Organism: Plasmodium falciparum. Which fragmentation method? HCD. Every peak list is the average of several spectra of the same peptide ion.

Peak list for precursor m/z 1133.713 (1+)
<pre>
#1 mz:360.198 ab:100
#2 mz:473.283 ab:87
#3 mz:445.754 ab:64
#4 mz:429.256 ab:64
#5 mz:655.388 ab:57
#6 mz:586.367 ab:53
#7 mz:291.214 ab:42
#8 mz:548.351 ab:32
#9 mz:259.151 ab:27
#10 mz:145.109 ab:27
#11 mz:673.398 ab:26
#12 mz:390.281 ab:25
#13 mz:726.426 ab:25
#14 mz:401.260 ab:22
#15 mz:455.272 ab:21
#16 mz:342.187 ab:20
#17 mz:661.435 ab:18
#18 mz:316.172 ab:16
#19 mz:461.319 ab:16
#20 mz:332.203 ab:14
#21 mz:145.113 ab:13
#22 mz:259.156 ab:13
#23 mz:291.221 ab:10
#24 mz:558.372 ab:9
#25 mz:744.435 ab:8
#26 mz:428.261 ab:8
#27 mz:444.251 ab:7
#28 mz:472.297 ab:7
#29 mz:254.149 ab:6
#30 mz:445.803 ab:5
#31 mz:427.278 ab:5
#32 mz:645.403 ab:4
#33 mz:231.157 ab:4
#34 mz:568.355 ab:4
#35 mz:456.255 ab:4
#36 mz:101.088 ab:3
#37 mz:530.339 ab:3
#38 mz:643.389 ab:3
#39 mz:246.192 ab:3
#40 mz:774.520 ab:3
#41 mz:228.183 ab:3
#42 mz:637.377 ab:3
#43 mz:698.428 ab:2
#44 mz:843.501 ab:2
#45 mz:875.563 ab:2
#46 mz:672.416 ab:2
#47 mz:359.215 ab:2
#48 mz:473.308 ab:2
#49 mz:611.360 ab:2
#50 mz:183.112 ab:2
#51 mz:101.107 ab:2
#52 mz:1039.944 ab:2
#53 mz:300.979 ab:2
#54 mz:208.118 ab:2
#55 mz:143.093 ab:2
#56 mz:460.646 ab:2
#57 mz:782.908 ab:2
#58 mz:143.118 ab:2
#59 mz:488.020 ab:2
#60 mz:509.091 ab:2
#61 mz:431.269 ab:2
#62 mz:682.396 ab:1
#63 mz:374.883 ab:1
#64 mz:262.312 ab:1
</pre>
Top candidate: [iTRAQ4plex]-NTILSAVK[iTRAQ4plex] - very high, 99%
PTMs: an iTRAQ 4-plex tag on the N-terminus and an iTRAQ 4-plex tag on K8 | Calculated mass: 1132.7059 Da | Share of listed intensity explained: 64% | Backbone bonds with an ion: 7 of 7
Interpreted peaks: 145.11 (whole tag), 231.16 (a1), 259.15 (b1), 291.21 (y1), 332.20 (a2), 360.20 (b2), 390.28 (y2), 461.32 (y3), 473.28 (b3), 530.34 (y4-H2O), 548.35 (y4), 558.37 (a4), 568.36 (b4-H2O), 586.37 (b4), 645.40 (a5), 655.39 (b5-H2O), 661.44 (y5), 673.40 (b5), 726.43 (b6-H2O), 744.44 (b6), 774.52 (y6), 843.50 (b7), 875.56 (y7)